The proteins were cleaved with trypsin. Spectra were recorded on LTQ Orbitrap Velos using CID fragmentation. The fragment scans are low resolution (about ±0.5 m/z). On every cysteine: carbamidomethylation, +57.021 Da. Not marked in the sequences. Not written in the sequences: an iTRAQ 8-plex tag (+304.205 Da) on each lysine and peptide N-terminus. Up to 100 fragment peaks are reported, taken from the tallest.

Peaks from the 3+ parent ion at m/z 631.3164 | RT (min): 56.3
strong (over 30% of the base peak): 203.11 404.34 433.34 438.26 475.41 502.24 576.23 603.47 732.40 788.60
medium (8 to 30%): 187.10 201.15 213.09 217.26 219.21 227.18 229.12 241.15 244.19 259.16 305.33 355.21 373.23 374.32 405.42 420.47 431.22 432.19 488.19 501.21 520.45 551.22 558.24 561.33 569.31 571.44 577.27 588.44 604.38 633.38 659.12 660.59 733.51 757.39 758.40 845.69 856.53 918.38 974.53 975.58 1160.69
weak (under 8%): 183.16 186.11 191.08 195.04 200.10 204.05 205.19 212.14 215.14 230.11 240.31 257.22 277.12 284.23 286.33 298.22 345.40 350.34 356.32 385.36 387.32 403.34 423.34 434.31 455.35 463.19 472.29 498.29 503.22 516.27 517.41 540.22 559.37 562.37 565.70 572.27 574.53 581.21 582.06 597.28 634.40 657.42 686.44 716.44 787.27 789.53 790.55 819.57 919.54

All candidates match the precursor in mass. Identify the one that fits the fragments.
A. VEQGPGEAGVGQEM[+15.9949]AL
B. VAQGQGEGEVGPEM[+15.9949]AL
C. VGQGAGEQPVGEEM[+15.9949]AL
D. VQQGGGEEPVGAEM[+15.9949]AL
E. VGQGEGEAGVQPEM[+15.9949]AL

Answer: B

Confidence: confident
Peak identities: 203.11 y2+; 350.34 y3+; 404.34 b1+; 405.42 b1+ isotope; 475.41 b2+; 576.23 y5+; 577.27 y5+ isotope; 603.47 b3+; 604.38 b3+ isotope; 633.38 y6+; 634.40 y6+ isotope; 659.12 b11++; 660.59 b4+; 732.40 y7+; 733.51 y7+ isotope; 788.60 b5+; 789.53 b5+ isotope; 845.69 b14++ or b6+; 918.38 y9+; 919.54 y9+ isotope; 974.53 b7+; 975.58 b7+ isotope; 1160.69 b9+